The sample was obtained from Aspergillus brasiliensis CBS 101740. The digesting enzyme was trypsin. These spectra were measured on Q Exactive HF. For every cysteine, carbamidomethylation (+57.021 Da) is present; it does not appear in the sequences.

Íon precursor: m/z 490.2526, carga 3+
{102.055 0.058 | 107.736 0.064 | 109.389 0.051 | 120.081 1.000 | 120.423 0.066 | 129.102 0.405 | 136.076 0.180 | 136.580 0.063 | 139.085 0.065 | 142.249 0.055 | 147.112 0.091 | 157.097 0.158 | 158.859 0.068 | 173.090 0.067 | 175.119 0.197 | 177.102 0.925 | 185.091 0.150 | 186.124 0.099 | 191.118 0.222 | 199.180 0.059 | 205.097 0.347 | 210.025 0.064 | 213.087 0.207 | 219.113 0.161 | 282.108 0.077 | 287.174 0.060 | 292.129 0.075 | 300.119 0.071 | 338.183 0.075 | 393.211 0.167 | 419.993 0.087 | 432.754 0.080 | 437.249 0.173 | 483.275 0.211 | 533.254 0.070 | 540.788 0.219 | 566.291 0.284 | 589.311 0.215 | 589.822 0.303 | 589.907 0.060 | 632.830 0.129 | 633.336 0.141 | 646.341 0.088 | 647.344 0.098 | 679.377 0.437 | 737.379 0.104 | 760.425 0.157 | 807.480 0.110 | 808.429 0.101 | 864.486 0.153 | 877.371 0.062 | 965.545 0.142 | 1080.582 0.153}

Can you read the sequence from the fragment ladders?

The precursor ion at m/z 490.2526 carries charge 3+, so its neutral mass is 1467.736 Da.

The y ions, taken from the C-terminus, build up from water plus a proton (19.018):
y1 175.119: +156.101 = R
y2 338.183: +163.064 = Y
y3 437.249: +99.066 = V
y4 566.291: +129.042 = E
y5 679.377: +113.086 = L/I
y6 807.480: +128.103 = K
y7 864.486: +57.006 = G
y8 965.545: +101.059 = T
y9 1080.582: +115.037 = D
MH+ minus the last y ion: 388.16 = a gap, left open

In the b series, reading runs from the N-terminus and begins at a proton (1.007):
b2 205.097: +204.090 = a mass that would fit F + G
b3 292.129: +87.032 = S

Joining the ladders at b 292.129 and y 1080.582: 97.04 = P

Result: [gap 204.090]SPDTGKLEVYR, incomplete where a mass is shown. Mass does not tell L from I, so L stands for either.

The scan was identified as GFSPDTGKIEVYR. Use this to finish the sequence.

- GF: calculated 204.090, observed 204.090
Peptide mass: 1467.736 Da (calculated).

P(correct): 99%
Assignments: 120.081 immonium F, 177.102 a2+, 679.377 y5+, 205.097 b2+, 566.291 y4+, 540.788 y9++, 589.311 y10++, 483.275 y8++, 213.087 int PD, 175.119 y1+, 136.076 immonium Y, 437.249 y3+, 393.211 y10+++, 157.097 int SP-CO, 864.486 y7+, 1080.582 y9+, 185.091 int SP, 965.545 y8+, 633.336 y11++ isotope, 632.830 y11++, 807.480 y6+, 186.124 int GK, 432.754 y7++, 282.108 int SPD-H2O, 338.183 y2+, 292.129 b3+, 300.119 int SPD, 287.174 int TGK, 102.055 immonium E